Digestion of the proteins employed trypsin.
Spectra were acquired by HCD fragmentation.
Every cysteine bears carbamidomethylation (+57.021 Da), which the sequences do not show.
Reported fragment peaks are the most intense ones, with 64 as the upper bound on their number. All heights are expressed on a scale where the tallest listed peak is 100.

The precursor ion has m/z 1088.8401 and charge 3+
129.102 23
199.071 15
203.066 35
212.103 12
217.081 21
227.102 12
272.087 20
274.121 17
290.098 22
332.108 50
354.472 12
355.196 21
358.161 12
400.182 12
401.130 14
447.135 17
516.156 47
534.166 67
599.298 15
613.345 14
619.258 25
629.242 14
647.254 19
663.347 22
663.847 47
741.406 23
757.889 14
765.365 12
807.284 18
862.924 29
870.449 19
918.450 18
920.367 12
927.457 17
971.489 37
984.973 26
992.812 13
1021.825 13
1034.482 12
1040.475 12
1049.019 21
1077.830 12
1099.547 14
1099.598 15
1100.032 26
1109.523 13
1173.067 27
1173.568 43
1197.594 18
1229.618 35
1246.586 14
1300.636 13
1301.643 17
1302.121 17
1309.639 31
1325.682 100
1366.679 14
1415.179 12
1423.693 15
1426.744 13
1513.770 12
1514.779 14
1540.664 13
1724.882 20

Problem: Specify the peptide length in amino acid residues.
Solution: 27 residues.

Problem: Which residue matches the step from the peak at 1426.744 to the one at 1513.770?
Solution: Gap 87.026: serine (S), residue mass 87.032.

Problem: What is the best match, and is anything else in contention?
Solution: SDSEDICLFTKDEPNSTPEKTEQFYRK (0.99)

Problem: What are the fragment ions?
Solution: 129.102 y1-H2O; 199.071 SE-H2O internal; 203.066 b2; 212.103 PN internal; 217.081 SE internal; 227.102 EP internal; 272.087 b3-H2O; 274.121 IC internal; 290.098 b3; 332.108 DSE internal; 355.196 PEK internal; 358.161 EDI internal; 400.182 PNST internal; 401.130 b4-H2O; 447.135 DSED internal; 516.156 b5-H2O; 534.166 b5; 613.345 y4; 619.258 a6; 629.242 b6-H2O; 647.254 b6; 663.347 y10++; 741.406 y5; 807.284 b7; 862.924 y14++; 870.449 y6; 918.450 y15-H2O++; 920.367 b8; 927.457 y15++; 971.489 y7; 984.973 y16++; 1049.019 y17++; 1099.547 y18++; 1099.598 y8; 1173.067 y19++; 1173.568 y19++ M+1; 1229.618 y20++; 1300.636 y21-H2O++; 1309.639 y21++; 1325.682 y10; 1415.179 y23-NH3++; 1423.693 y23++; 1426.744 y11; 1513.770 y12; 1514.779 y12 M+1; 1540.664 b13; 1724.882 y14

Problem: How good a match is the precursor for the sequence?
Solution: The expected m/z is 1088.8382, making the error +1.7 ppm.

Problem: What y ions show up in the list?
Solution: y4, y5, y6, y7, y8, y10, y11, y12, y14, y15, y16, y17, y18, y19, y20, y21 and y23.

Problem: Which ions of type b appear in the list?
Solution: b2, b3, b5, b6, b7, b8 and b13.